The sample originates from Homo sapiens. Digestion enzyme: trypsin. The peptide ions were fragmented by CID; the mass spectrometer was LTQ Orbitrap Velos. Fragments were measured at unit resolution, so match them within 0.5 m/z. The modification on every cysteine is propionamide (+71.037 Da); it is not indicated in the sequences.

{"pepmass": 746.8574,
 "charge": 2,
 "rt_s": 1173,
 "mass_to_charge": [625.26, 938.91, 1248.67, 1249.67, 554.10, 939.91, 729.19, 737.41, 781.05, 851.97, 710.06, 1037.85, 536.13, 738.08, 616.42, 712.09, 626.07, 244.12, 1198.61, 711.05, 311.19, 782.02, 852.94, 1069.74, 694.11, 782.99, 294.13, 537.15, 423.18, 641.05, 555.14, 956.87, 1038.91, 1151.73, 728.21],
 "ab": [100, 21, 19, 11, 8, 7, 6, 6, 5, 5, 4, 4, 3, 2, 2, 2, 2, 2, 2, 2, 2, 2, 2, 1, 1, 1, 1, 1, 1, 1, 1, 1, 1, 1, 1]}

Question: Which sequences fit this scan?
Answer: DQPNVSAACLEFK [near certain]

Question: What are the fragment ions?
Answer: 625.26 -> y11(2+) | 554.10 -> b5 | 781.05 -> y6 | 710.06 -> y5 | 616.42 -> y11-H2O(2+) | 712.09 -> b7 | 711.05 -> y5 13C | 782.02 -> y6 13C | 555.14 -> b5 13C

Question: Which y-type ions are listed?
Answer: y5, y6 and y11.

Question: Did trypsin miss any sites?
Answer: Missed sites: 0.

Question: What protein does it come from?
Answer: Cartilage intermediate layer protein 1 (CILP, O75339), residues 997 to 1009.

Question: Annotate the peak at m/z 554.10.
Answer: m/z 554.10: b5, the first 5 residues (DQPNV), charge 1+.